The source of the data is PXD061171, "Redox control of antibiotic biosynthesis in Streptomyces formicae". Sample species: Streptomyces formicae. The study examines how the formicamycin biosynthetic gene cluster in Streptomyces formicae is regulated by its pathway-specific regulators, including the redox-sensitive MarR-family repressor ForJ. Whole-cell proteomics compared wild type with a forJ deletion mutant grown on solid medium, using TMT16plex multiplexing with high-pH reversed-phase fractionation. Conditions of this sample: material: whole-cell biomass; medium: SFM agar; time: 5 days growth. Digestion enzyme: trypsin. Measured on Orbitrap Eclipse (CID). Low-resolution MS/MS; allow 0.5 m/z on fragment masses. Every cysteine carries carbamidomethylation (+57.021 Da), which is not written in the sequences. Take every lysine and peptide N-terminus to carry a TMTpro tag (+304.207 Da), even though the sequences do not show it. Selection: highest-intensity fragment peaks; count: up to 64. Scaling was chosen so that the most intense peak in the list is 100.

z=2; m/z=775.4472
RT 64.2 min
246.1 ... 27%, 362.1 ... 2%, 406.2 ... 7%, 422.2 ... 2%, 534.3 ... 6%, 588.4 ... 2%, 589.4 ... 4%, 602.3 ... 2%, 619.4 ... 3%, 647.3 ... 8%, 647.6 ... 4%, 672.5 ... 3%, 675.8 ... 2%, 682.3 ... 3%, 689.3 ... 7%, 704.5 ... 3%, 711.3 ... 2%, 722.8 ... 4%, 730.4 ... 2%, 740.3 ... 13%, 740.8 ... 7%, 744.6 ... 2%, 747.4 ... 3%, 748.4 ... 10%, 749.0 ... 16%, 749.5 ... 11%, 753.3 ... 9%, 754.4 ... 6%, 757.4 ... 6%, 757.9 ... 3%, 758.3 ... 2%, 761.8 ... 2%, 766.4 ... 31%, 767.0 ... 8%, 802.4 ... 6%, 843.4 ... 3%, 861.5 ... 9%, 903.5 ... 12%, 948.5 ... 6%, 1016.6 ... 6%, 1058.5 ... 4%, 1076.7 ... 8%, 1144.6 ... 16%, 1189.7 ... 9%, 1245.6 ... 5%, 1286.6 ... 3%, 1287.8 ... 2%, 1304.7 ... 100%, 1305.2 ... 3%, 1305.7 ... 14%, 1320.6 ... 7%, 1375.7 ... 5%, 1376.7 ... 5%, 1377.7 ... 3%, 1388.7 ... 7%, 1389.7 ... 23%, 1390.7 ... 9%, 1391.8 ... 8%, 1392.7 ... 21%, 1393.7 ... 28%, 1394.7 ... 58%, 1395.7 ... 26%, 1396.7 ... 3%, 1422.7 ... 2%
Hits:
  TQLTLSQIDAR, 99%
Monoisotopic mass: 1548.8796 Da
Bonds covered: 10 of 10
Residues the ladder does not order: none
What each peak is: 246.1: y2, 602.3: y5, 689.3: y6, 802.4: y7, 903.5: y8, 1016.6: y9, 1144.6: y10, 406.2: b1, 534.3: b2, 647.3: b3, 748.4: b4, 861.5: b5, 948.5: b6, 1076.7: b7, 1189.7: b8, 1304.7: b9, 1375.7: b10, 730.4: b4-H2O, 843.4: b5-H2O, 1286.6: b9-H2O, 619.4: a3, 766.4: parent-H2O++, 1376.7: b10 M+1